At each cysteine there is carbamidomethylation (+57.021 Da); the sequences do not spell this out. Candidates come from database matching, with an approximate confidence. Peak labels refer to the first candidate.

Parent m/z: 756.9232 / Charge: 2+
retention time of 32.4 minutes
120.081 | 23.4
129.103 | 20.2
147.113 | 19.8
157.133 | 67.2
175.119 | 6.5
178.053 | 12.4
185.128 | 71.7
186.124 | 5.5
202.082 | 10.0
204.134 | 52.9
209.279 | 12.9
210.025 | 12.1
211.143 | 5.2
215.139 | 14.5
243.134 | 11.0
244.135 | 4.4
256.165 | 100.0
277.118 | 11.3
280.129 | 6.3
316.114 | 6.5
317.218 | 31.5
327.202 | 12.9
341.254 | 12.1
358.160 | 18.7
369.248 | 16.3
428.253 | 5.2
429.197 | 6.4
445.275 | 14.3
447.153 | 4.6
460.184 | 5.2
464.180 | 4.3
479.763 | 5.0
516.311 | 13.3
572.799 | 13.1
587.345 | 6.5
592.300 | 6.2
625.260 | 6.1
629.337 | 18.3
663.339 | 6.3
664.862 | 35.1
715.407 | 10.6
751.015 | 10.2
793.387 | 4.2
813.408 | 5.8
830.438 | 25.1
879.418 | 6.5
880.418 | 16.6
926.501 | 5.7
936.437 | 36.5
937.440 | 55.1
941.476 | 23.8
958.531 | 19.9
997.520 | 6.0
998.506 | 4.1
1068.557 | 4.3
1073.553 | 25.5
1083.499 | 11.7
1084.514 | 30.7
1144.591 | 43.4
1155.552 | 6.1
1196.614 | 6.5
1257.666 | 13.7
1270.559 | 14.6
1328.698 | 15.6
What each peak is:
147.113: y1
204.134: y2
317.218: y3
445.275: y4
516.311: y5
587.345: y6
715.407: y7
830.438: y8
958.531: y9
479.763: y9(2+)
1073.553: y10
1144.591: y11
572.799: y11(2+)
1257.666: y12
629.337: y12(2+)
1328.698: y13
664.862: y13(2+)
185.128: b2
256.165: b3
369.248: b4
926.501: b9
997.520: b10
1068.557: b11
1196.614: b12
129.103: y1-18
186.124: y2-18
428.253: y4-17
813.408: y8-17
157.133: a2
341.254: a4
Proposed peptide: AIALADKDQAAQLGK
Estimated probability: 0.99
Calculated mass: 1511.8308 Da
Mass error: +0.7 ppm
Share of listed intensity explained: 62%
Source protein: Porphobilinogen deaminase (hemC, A0A9R0NQZ3)
Protein's organism: Amycolatopsis mediterranei
Measured neutral mass: 1511.832 Da
Stretches of unproven order: A1-I2
Probable second peptide in the scan: IEDAFGSEASTQTR [z=2] - y1 175.119, b2 243.134, b3 358.160, b4 429.197, y5 592.300, y6 663.339, y8 879.418, y9 936.437, y10 1083.499

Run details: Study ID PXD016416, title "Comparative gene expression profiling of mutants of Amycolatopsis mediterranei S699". Sample origin: Amycolatopsis mediterranei S699. Conditions of this sample: material: cells. The peptides come from proteins digested with trypsin. The peptides were measured on Q Exactive.